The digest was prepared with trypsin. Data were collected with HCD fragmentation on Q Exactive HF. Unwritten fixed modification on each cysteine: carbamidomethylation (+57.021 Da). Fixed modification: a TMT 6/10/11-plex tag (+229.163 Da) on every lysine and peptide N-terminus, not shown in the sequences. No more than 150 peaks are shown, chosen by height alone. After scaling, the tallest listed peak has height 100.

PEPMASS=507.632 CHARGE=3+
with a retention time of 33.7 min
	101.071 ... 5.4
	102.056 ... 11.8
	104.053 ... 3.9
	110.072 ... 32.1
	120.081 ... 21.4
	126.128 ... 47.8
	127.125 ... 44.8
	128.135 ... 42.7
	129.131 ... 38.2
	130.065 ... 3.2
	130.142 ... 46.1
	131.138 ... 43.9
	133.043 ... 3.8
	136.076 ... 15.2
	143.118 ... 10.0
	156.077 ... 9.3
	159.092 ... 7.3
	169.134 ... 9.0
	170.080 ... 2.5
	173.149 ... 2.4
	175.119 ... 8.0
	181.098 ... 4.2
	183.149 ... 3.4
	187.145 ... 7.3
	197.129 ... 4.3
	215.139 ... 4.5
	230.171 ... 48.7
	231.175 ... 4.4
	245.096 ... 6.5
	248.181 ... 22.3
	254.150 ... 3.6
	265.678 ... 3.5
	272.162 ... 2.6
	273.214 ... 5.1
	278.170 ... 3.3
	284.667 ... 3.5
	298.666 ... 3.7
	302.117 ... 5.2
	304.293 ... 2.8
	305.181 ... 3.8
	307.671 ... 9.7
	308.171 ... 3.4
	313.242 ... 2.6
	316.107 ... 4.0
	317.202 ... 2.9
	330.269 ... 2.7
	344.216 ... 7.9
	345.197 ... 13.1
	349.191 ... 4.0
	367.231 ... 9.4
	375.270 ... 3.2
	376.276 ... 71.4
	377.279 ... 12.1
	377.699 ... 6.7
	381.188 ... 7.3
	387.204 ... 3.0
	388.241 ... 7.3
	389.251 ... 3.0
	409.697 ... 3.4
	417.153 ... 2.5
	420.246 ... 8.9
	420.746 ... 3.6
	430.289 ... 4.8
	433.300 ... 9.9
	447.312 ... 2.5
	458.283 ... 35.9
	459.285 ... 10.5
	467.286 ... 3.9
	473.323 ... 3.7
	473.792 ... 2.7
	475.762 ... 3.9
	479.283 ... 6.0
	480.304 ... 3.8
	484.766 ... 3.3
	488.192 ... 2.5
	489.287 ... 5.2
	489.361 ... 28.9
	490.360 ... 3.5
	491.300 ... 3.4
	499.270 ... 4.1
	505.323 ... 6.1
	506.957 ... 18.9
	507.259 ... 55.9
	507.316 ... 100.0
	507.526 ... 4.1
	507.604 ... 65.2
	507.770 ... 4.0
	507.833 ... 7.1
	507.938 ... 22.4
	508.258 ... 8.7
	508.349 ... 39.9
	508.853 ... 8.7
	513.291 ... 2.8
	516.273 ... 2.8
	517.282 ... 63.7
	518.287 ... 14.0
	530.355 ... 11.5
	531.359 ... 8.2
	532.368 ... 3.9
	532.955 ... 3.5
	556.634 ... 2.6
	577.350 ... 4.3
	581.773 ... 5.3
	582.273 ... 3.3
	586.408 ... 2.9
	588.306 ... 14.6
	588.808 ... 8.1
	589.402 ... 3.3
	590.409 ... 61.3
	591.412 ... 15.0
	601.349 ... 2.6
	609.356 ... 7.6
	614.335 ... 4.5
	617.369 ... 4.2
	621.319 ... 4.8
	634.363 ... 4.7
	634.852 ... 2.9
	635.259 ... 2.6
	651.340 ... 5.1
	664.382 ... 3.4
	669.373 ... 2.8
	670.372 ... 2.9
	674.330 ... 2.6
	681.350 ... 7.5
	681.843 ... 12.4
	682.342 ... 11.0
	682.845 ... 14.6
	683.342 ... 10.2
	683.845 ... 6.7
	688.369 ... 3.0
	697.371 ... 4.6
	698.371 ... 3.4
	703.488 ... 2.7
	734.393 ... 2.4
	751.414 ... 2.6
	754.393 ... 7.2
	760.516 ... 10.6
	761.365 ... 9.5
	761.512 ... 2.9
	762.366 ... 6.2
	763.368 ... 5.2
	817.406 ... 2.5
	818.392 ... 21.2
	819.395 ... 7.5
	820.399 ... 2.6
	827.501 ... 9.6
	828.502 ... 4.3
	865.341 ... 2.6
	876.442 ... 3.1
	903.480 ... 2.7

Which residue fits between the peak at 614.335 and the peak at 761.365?
The gap amounts to 147.030; the matching residue is methionine (M) with oxidation at residue mass 147.035.

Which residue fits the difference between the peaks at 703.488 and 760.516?
Observed difference: 57.028. Matching residue: glycine (G). Residue mass: 57.021.

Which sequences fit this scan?
SAEPM[+15.9949]GITLK (99%)

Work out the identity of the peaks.
y1 +K (376.276); y2 +L (489.361); y3 +T (590.409); y4 +I (703.488); y5 +G (760.516); b1 +S (317.202); b2 +A (388.241); b3 +E (517.282); b4 +P (614.335); b5 +M[+15.9949] (761.365); b6 +G (818.392); b3-H2O (499.270); b5-CH4SO (697.371); b6-CH4SO (754.393); a3 (489.287); internal GIT-H2O (254.150); internal GIT (272.162); internal PM[+15.9949]G (302.117); Imm-E (102.056); Imm-M (104.053); intact tag (230.171); tag reporter (126.128); tag reporter (127.125); tag reporter (128.135); tag reporter (129.131); tag reporter (130.142); tag reporter (131.138); intact tag+i (231.175); y1+i (377.279); y2+i (490.360); b3+i (518.287); y3+i (591.412); b5-CH4SO+i (698.371); b5+i (762.366); b5+2i (763.368); b6+i (819.395); b6+2i (820.399)

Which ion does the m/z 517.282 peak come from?
For m/z 517.282, the assignment is b3: the first 3 residues (SAE), charge 1+.